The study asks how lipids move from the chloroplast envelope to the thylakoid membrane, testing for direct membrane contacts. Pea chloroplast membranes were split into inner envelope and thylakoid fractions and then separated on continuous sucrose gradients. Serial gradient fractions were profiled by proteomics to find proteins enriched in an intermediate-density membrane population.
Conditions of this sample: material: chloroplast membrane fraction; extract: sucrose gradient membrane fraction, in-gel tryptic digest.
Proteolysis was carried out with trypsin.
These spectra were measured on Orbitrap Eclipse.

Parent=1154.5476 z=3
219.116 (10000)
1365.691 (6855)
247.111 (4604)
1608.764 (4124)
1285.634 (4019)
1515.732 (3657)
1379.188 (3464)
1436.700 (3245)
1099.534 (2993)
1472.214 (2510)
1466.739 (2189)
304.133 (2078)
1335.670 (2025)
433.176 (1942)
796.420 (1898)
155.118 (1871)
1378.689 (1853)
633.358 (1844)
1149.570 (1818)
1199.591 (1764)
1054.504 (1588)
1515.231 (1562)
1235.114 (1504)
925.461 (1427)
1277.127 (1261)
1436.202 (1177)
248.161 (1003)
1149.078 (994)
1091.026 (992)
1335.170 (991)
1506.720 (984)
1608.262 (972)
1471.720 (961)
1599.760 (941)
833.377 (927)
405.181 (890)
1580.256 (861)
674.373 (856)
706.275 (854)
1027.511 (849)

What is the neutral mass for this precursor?
Result 3460.621 Da; calc: (m/z − 1.00728) × 3.

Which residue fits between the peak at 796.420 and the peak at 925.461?
The spacing comes out at 129.041. That corresponds to glutamate (E), residue mass 129.043.

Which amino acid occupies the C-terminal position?
K (lysine).

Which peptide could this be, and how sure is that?
1. M[+15.9949]VGESADSVTATVGSGSSNNKTPTLEEYGTNLTK: 99%

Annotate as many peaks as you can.
219.116: a2+, 247.111: b2+, 248.161: y2+, 304.133: b3+, 405.181: a4+, 433.176: b4+, 633.358: y6+, 706.275: b7+, 796.420: y7+, 925.461: y8+, 1027.511: y19++, 1054.504: y9+, 1091.026: y21-NH3++, 1099.534: y21++, 1149.078: y22++, 1149.570: y10-H2O+, 1199.591: y23++, 1235.114: y24++, 1277.127: y25-NH3++, 1285.634: y25++, 1335.170: y26++, 1335.670: y26++ isotope, 1365.691: y12+, 1378.689: y27++, 1379.188: y27++ isotope, 1436.202: y28++, 1436.700: y28++ isotope, 1466.739: y13+, 1471.720: y29++, 1472.214: y29++ isotope, 1506.720: y30-NH3++, 1515.231: y30++, 1515.732: y30++ isotope, 1599.760: y32-NH3++, 1608.262: y32++